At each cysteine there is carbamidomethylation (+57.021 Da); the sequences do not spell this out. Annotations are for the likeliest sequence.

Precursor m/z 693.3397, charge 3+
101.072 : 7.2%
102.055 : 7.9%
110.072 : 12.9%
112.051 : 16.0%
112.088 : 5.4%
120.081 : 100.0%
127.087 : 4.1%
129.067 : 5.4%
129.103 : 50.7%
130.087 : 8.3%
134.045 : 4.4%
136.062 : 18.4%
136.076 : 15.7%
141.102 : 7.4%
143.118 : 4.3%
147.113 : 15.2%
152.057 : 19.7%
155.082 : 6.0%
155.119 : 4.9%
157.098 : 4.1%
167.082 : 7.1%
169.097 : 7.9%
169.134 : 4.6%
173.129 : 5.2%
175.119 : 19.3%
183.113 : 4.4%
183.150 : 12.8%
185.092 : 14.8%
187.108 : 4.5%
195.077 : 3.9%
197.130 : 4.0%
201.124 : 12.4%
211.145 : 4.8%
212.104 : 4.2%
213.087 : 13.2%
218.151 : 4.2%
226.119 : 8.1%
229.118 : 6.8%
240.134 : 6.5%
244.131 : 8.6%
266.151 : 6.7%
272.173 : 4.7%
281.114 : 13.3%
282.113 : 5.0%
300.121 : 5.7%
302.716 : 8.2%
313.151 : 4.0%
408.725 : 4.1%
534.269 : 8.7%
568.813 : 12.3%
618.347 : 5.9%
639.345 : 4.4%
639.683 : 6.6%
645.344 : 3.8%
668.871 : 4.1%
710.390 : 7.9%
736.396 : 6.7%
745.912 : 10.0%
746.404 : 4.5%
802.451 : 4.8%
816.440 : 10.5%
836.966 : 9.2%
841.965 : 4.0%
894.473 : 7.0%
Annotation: y1 at 175.119 | y2 at 272.173 | y11^2+ at 568.813 | y12^2+ at 618.347 | y13^2+ at 668.871 | b2 at 244.131 | b2-H2O at 226.119 | b3-H3PO4 at 313.151 | immonium R-NH3 at 112.088
ID: KDS(ph)IAM(ox)TVPPRPSTTAGPR
Confidence: probable
Alternative assignments: -
Chemical formula: C84H145N26O31PS; Precursor mass error: -2.6 ppm; Cleavages seen: 6 of 18; Protein's organism: Neurospora crassa; Neutral mass: 2076.997 Da; Stretches of unproven order: K1-D2, S3-M6, P9-G17

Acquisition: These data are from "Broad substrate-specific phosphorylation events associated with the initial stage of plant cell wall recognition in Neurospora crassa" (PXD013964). The sample is from Neurospora crassa. The sample: strain: FGSC 2489; genotype: wild type; medium: Vogel's salts, pre-grown on 2% sucrose; treatment: D-glucose; dose: 2 mM; time: 2 minute; extract: IMAC phosphopeptide enrichment. Digestion of the proteins employed trypsin. Data were collected on Q Exactive.